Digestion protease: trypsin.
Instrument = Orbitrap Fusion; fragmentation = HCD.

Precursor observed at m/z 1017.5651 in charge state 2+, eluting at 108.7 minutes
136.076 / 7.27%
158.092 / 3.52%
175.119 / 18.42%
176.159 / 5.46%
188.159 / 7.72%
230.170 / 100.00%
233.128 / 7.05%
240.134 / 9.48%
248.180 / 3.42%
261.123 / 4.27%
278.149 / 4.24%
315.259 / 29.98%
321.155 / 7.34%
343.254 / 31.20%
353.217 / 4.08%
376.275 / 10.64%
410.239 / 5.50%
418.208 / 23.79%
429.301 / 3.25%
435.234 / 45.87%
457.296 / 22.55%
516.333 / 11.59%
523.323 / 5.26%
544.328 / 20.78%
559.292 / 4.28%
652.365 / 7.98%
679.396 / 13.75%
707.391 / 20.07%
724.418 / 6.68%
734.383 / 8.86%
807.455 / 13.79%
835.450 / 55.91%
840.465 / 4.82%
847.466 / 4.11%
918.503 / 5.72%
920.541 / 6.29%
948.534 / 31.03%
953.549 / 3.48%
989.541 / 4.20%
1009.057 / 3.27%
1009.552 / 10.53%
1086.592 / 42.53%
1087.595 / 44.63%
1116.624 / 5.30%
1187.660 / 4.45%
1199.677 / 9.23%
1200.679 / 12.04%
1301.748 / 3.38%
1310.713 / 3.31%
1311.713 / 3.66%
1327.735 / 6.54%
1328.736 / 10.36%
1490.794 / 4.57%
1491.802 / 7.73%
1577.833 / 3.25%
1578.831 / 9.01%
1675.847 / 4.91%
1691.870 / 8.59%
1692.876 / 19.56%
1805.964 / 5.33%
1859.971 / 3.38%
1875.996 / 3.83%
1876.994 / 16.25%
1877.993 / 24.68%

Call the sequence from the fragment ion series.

The precursor has m/z 1017.5651 and charge 2+, which gives a neutral mass of 2033.116 Da.

y series, C-terminal end first, starting from the mass of water plus a proton (19.018):
y1 175.119: +156.101 = R
y3 435.234: +260.115 = possibly L/I + M(+15.99), or P + Y
y(n) 734.383: +299.149 = possibly L/I + W
y(n) 847.466: +113.083 = L/I
y(n) 918.503: +71.037 = A
y(n) 989.541: +71.038 = A
y(n) 1086.592: +97.051 = P
y(n) 1199.677: +113.085 = L/I
y(n) 1327.735: +128.058 = Q
y(n) 1490.794: +163.059 = Y
y(n) 1577.833: +87.039 = S
y(n) 1691.870: +114.037 = N
Step from the final y ion to the whole peptide (MH+): 342.25 = L/I with the terminal +229.16

b ladder, read from the N-terminal end, beginning with a proton (1.007):
b1 343.254: +342.247 = L/I with the terminal +229.16
b2 457.296: +114.042 = N
b3 544.328: +87.032 = S
b4 707.391: +163.063 = Y
b5 835.450: +128.059 = Q
b6 948.534: +113.084 = L/I
b8 1116.624: +168.090 = possibly A + P
b9 1187.660: +71.036 = A

Together the steps give [+229.1629]-LNSYQLPAAL[299.149][260.115]R, with each open stretch written as its mass. I and L are not distinguished.

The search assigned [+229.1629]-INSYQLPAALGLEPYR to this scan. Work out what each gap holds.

The gap of 299.149 is GLE, calculated 299.148.
The gap of 260.115 is PY, calculated 260.116.
Peptide mass: 2033.115 Da (calculated).

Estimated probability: 99%
Ions assigned:
  175.119 y1 +R
  435.234 y3 +PY
  734.383 y6 +GLE
  847.466 y7 +L
  918.503 y8 +A
  989.541 y9 +A
  1086.592 y10 +P
  1199.677 y11 +L
  1327.735 y12 +Q
  1490.794 y13 +Y
  1577.833 y14 +S
  1691.870 y15 +N
  343.254 b1 +[+229.1629]-I
  457.296 b2 +N
  544.328 b3 +S
  707.391 b4 +Y
  835.450 b5 +Q
  948.534 b6 +L
  1116.624 b8 +PA
  1187.660 b9 +A
  158.092 y1-NH3
  321.155 y2-NH3
  418.208 y3-NH3
  1310.713 y12-NH3
  315.259 a1
  429.301 a2
  516.333 a3
  679.396 a4
  807.455 a5
  920.541 a6
  1009.057 precursor-NH3 2+
  233.128 int(PY-CO)
  240.134 int(PAA)
  261.123 int(PY)
  353.217 int(LPAA)
  410.239 int(QLPA)
  523.323 int(PAALGL)
  136.076 Y immonium
  230.170 tag ion
  1087.595 y10 13C
  1200.679 y11 13C
  1311.713 y12-NH3 13C
  1328.736 y12 13C
  1491.802 y13 13C